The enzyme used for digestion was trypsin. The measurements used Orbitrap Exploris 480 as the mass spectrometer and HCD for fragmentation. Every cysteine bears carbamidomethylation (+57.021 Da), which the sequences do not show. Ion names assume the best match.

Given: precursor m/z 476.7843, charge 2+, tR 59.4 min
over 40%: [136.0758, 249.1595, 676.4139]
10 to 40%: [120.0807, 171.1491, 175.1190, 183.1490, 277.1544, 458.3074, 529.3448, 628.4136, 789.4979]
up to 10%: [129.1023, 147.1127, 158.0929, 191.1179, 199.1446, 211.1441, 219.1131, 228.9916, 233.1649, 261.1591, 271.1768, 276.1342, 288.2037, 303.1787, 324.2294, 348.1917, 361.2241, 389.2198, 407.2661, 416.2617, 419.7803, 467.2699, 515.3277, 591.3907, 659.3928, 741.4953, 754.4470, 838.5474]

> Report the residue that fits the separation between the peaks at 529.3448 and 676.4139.
The match is phenylalanine (F): gap 147.0691, residue mass 147.0684.

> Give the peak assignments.
120.0807: Imm-F | 136.0758: Imm-Y | 158.0929: y(1)-NH3 | 175.1190: y(1) | 191.1179: int(FA-CO) | 219.1131: int(FA) | 233.1649: int(LF-CO) | 249.1595: a(2) | 261.1591: int(LF) | 271.1768: y(2)-NH3 | 276.1342: int(FAG) | 277.1544: b(2) | 288.2037: y(2) | 389.2198: int(LFAG) | 458.3074: y(4) | 529.3448: y(5) | 659.3928: y(6)-NH3 | 676.4139: y(6) | 789.4979: y(7)

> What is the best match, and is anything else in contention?
1) YLFAGILR, probability 99%
Probably mixed in: IPLLVLAGR [z=2] - 211.1441: b(2) | 303.1787: y(3) | 324.2294: b(3) | 416.2617: y(4) | 515.3277: y(5) | 628.4136: y(6) | 741.4953: y(7) | 838.5474: y(8)